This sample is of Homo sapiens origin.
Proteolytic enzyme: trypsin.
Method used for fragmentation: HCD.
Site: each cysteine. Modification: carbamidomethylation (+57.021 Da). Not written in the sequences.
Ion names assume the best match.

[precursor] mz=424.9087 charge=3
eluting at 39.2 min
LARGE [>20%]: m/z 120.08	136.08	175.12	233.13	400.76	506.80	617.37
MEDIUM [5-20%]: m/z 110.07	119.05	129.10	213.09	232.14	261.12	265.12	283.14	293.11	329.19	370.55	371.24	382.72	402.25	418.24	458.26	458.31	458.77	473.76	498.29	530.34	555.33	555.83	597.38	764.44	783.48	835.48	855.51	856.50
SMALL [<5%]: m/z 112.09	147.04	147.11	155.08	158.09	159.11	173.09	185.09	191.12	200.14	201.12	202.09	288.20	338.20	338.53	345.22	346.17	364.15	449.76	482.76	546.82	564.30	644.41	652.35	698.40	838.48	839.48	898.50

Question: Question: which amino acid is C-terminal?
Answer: Arginine, i.e. R.

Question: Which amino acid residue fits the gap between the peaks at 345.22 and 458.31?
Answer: The match is leucine or isoleucine (L/I): gap 113.09, residue mass 113.08.

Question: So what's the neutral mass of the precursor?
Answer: M = (m/z − 1.00728) × 3 = 1271.704 Da.

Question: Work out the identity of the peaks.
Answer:
175.12 y1
232.14 y2
345.22 y3
458.31 y4
400.76 y7++
506.80 y9++
338.20 y9+++
555.33 y10++
370.55 y10+++
261.12 b2
158.09 y1-NH3
597.38 y5-NH3
783.48 y7-NH3
898.50 y8-NH3
449.76 y8-NH3++
498.29 y9-NH3++
233.13 a2
185.09 int(PD-CO)
213.09 int(PD)
112.09 Imm-R-NH3
136.08 Imm-Y
555.83 y10++ isotope

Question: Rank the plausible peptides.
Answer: {"YPPDSVRLLGR": "99%"}